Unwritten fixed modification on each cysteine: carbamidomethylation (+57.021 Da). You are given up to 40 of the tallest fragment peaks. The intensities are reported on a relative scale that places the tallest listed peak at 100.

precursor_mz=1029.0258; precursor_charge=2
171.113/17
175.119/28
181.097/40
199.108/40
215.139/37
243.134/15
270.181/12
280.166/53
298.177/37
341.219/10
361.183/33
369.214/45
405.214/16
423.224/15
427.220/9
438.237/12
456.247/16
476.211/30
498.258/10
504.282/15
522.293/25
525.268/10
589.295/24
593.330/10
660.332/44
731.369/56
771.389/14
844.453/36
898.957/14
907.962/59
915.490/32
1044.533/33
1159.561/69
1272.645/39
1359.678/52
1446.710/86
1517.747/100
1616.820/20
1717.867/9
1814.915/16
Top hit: EIPTVASSLDEALAALDADR (confidence 0.99)
Modified residues: none
Matched intensity: 91%
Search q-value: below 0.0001
From protein: Glutamine synthetase (GPY51_07720, A0A6L9JLZ0)
Position in protein: 407-426
Stretches of unproven order: E1-I2, A18-D19
Identified fragments: int VA 171.11; y1 175.12; int PT-H2O 181.10; int PT 199.11; a2 215.14; b2 243.13; int PTV-H2O 280.17; int PTV 298.18; y3 361.18; int PTVA 369.21; b4-H2O 423.22; int PTVAS 456.25; y4 476.21; b5-H2O 522.29; y5 589.30; b6-H2O 593.33; y6 660.33; y7 731.37; y8 844.45; y18-H2O++ 898.96; y18++ 907.96; y9 915.49; y10 1044.53; y11 1159.56; y12 1272.65; y13 1359.68; y14 1446.71; y15 1517.75; y16 1616.82; y17 1717.87; y18 1814.92

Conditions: Species of origin: Photorhabdus laumondii. Proteins were digested with trypsin. Instrument | Q Exactive.